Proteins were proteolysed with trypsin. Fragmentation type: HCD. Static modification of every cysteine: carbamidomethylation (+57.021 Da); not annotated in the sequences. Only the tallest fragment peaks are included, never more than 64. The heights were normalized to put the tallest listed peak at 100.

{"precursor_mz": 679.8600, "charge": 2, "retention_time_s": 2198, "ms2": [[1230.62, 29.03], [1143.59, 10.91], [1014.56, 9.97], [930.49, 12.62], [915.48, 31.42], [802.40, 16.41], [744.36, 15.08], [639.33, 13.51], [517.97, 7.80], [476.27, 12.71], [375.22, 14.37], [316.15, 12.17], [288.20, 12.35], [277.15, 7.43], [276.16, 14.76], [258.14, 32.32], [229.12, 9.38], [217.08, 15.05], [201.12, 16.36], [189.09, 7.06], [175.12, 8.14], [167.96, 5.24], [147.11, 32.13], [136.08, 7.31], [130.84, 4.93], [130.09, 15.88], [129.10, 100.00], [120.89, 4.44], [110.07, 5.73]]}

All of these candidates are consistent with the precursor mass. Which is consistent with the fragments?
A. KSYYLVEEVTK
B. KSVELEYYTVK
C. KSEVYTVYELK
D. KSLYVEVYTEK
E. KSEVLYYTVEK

(E)
How many b and y ions does each candidate match? 4 for A, 5 for B, 5 for C, 5 for D and 10 for E.

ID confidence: 0.99
Identified fragments: 147.11: y1, 276.16: y2, 375.22: y3, 476.27: y4, 639.33: y5, 802.40: y6, 915.48: y7, 1014.56: y8, 1143.59: y9, 1230.62: y10, 129.10: y1-H2O, 130.09: y1-NH3, 258.14: y2-H2O, 189.09: int(SE-CO), 201.12: int(TV), 217.08: int(SE), 229.12: int(EV), 277.15: int(LY), 316.15: int(SEV), 136.08: Imm-Y